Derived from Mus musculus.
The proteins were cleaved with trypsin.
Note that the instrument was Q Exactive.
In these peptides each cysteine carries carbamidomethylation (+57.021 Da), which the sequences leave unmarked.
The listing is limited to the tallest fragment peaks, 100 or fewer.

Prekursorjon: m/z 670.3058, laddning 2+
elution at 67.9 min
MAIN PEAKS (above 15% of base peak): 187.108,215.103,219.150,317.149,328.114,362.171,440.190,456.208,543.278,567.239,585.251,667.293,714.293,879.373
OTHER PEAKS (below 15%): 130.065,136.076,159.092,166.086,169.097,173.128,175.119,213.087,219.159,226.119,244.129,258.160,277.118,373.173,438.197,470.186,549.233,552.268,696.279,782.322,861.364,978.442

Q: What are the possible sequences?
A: DVFVPDDKEEF
Chance of being right: 99%

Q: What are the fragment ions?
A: 166.086 [y1]; 552.268 [y4]; 667.293 [y5]; 782.322 [y6]; 879.373 [y7]; 440.190 [y7 2+]; 978.442 [y8]; 215.103 [b2]; 362.171 [b3]; 277.118 [y2-H2O]; 861.364 [y7-H2O]; 187.108 [a2]; 213.087 [int(PD)]; 244.129 [int(DK)]; 328.114 [int(PDD)]; 373.173 [int(DKE)]; 456.208 [int(PDDK)]; 585.251 [int(PDDKE)]; 714.293 [int(PDDKEE)]